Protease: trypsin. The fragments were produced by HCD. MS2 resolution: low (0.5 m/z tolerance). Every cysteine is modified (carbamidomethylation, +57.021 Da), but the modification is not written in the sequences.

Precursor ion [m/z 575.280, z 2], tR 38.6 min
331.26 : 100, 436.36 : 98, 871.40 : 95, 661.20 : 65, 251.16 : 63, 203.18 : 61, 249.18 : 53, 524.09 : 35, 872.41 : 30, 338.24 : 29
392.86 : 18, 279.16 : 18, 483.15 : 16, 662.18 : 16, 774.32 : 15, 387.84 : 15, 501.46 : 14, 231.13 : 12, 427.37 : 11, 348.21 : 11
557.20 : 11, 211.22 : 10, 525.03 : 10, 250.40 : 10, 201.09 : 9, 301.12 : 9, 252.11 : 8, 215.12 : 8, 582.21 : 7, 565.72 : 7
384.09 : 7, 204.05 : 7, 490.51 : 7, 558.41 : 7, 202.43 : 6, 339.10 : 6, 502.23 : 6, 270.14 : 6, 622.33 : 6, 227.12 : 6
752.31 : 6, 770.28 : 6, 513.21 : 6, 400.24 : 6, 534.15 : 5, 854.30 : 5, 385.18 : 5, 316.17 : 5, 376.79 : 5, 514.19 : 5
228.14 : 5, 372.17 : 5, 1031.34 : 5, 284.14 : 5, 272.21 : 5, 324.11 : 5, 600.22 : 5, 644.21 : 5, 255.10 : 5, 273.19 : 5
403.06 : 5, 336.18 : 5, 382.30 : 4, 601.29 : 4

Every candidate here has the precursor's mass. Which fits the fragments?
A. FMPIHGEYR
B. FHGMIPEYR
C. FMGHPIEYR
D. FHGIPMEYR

Answer: A, FMPIHGEYR. b and y ions that find a matching peak: 10 for A, 3 for B, 7 for C and 4 for D.

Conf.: 0.99
Peaks accounted for: a2 (251.16), b2 (279.16), y5(2+) (331.26), y2 (338.24), a3 (348.21), y6(2+) (387.84), y7-H2O(2+) (427.37), y7(2+) (436.36), y4 (524.09), y4+i (525.03), y5-NH3 (644.21), y5 (661.20), y5+i (662.18), y6 (774.32), y7-NH3 (854.30), y7 (871.40), y7+i (872.41)